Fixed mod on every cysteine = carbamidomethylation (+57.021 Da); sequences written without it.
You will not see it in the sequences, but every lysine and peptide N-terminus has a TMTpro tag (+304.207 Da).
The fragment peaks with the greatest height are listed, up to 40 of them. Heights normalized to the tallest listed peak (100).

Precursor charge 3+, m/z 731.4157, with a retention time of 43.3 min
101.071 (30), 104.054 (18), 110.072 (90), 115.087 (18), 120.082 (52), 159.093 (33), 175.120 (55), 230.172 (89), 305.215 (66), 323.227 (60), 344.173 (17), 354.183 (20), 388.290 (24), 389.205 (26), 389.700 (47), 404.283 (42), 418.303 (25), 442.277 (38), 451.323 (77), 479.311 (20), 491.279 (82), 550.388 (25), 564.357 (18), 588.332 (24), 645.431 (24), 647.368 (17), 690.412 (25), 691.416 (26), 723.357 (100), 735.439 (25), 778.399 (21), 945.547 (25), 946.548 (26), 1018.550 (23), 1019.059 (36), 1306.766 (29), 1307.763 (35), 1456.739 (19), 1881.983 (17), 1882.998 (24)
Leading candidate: KYGVAVQDFAGSWR (90%)
Modifications: only the fixed ones; Theoretical neutral mass: 2191.2035 Da; Precursor mass error: +9.9 ppm; Cleavages seen: 4 of 13; Protein: Calmin (Clmn, Q8C5W0); Location: 203-216; Species: Mus musculus; Neutral mass: 2191.225 Da
Matched peaks:
723.357  y6
305.215  cleaved tag
175.120  y1
120.082  imm F
442.277  b2-NH3++
159.093  imm W
101.071  imm Q
735.439  b8++
479.311  b3++
564.357  b5++
344.173  y2-NH3

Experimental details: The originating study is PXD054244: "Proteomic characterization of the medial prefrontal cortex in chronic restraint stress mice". The sample was obtained from Mus musculus. Conditions of this sample: material: medial prefrontal cortex. Digestion enzyme: trypsin. Run on Orbitrap Fusion Lumos.